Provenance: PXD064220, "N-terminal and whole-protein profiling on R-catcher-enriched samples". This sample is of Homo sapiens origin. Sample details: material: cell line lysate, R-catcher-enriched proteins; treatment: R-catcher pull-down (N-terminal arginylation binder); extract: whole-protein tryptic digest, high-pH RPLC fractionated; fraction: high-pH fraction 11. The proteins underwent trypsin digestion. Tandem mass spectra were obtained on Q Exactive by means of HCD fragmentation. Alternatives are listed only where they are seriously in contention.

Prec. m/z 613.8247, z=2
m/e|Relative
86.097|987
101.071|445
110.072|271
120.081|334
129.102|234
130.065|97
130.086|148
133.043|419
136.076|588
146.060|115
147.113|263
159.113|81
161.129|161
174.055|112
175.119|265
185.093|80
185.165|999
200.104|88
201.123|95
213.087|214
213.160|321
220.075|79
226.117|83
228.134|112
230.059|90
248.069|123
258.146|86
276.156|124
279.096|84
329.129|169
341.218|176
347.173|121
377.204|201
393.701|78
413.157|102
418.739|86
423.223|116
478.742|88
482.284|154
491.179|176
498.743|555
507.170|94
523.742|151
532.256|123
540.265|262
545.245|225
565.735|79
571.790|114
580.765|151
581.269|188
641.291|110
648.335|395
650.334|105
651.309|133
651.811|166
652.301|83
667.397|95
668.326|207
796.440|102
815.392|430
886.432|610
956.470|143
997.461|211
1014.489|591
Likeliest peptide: not identified
Neutral mass: 1225.635 Da